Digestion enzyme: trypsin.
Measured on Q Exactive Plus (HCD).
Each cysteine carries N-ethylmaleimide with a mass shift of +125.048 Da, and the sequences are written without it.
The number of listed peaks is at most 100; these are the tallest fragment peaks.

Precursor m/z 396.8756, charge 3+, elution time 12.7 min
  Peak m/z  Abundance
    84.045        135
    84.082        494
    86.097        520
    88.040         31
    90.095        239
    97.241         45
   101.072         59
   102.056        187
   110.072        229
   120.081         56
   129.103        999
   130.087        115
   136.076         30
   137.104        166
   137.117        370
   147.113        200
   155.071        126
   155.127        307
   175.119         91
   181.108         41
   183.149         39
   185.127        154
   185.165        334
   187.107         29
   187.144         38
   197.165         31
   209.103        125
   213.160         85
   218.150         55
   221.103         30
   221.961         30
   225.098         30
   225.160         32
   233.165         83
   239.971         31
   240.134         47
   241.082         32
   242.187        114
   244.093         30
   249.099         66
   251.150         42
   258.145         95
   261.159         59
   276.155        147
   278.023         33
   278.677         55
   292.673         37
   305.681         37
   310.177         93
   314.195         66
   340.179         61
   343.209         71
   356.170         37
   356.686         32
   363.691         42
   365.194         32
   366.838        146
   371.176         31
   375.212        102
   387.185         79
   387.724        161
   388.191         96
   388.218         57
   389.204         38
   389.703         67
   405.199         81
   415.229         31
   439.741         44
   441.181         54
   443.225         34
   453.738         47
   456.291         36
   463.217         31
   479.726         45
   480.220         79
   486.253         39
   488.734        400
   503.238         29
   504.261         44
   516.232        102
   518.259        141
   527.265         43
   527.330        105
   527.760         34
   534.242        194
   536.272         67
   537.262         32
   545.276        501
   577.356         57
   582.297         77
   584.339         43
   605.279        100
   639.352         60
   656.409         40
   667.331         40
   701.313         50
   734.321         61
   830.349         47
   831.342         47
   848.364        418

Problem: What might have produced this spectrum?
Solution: VLKNEAQ[+0.9840]EEK
Estimated confidence: very strong

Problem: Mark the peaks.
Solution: 147.113 -> y1, 276.155 -> y2, 405.199 -> y3, 534.242 -> y4, 605.279 -> y5, 734.321 -> y6, 848.364 -> y7, 488.734 -> y8²⁺, 545.276 -> y9²⁺, 213.160 -> b2, 584.339 -> b5, 292.673 -> b5²⁺, 129.103 -> y1-H2O, 130.087 -> y1-NH3, 258.145 -> y2-H2O, 387.185 -> y3-H2O, 516.232 -> y4-H2O, 830.349 -> y7-H2O, 831.342 -> y7-NH3, 479.726 -> y8-H2O²⁺, 480.220 -> y8-NH3²⁺, 536.272 -> y9-H2O²⁺, 185.165 -> a2, 443.225 -> internal KNEA, 84.045 -> imm(E-H2O), 84.082 -> imm(K-NH3), 86.097 -> imm(L/I), 102.056 -> imm(E)

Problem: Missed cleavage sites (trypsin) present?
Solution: 1; cleavage was missed after K3.

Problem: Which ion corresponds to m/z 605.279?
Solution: It is y5 at m/z 605.279: the last 5 residues (AQEEK), charge 1+.

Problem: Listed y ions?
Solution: y1, y2, y3, y4, y5, y6, y7, y8 and y9.

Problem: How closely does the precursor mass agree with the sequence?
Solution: By calculation the m/z is 396.8751, which means an error of +1.3 ppm.